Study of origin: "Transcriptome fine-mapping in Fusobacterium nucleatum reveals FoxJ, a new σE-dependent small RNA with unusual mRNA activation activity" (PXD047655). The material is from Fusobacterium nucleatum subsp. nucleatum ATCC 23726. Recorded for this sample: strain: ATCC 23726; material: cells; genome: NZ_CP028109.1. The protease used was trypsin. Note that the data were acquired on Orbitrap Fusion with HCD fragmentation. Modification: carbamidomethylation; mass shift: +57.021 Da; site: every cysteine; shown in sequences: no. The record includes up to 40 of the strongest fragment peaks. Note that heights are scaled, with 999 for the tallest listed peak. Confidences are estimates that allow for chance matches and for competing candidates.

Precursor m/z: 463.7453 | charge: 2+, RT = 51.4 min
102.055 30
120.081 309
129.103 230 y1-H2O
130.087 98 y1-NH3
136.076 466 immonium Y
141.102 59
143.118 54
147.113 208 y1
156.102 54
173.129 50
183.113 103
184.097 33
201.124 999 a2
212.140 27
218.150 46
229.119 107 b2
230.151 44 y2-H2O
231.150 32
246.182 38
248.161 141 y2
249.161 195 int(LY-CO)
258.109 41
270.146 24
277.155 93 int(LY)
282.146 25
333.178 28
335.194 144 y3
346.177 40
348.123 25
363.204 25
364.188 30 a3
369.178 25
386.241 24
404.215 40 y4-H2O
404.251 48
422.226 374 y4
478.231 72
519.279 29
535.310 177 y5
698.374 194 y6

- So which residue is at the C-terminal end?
  Lysine [K].

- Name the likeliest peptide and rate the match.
    DLYISSTK (confidence 99%)

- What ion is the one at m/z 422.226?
  m/z 422.226 represents y4, namely the last 4 residues (SSTK), charge 1+.